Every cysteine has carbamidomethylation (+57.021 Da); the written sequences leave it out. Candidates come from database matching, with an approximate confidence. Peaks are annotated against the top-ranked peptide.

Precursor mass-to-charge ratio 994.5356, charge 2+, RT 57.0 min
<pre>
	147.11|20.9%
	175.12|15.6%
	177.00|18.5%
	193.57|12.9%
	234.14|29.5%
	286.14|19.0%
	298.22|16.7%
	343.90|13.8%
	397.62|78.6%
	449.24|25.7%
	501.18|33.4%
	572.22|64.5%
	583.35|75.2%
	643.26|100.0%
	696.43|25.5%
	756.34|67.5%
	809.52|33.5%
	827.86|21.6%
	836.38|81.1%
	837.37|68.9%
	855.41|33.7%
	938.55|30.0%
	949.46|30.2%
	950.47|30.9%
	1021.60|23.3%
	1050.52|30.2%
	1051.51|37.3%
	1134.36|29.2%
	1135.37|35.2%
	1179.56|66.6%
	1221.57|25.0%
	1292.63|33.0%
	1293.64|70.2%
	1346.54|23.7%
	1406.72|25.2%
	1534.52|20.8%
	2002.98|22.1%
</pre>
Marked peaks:
* 147.11 = y(1)
* 234.14 = y(2)
* 286.14 = b(3)
* 298.22 = int. LAL
* 449.24 = y(5)
* 583.35 = b(6)
* 696.43 = b(7)
* 809.52 = b(8)
* 836.38 = y(9)
* 938.55 = b(9)
* 949.46 = y(10)
* 950.47 = y(10) isotope
* 1021.60 = b(10)-H2O
* 1050.52 = y(11)
* 1179.56 = y(12)
* 1292.63 = y(13)
ID: LGDLALLLETLN[Deamidated]GSQSGASK (0.80); alternatively LGDLALLLETLNGSQ[Deamidated]SGASK (0.20)
These differ only in where the modification sits.
Observed mass: 1987.057 Da

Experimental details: Species sampled: Homo sapiens. Proteolysis was carried out with trypsin. Note that fragmentation was by HCD.